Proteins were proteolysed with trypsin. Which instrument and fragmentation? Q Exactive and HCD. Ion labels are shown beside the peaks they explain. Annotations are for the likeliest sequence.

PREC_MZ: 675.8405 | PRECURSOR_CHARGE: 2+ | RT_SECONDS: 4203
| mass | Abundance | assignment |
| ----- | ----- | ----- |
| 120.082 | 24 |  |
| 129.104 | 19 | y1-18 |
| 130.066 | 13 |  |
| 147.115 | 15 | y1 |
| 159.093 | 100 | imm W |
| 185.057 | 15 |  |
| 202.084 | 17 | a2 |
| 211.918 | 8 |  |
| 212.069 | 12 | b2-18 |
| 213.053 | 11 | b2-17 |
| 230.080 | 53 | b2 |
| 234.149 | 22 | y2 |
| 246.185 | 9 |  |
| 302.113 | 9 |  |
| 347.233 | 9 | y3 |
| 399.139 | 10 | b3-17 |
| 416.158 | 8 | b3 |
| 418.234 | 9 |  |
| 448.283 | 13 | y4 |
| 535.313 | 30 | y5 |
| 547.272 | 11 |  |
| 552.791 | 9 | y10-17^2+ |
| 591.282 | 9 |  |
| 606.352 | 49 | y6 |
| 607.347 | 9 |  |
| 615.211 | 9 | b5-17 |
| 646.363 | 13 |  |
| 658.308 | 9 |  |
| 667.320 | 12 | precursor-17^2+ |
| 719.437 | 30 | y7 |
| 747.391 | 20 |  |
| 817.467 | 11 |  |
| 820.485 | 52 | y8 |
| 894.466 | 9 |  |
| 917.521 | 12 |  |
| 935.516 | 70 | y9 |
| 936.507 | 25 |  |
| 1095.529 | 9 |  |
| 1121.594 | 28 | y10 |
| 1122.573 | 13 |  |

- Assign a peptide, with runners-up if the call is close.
  DNWDTLASTLSK
How sure: very high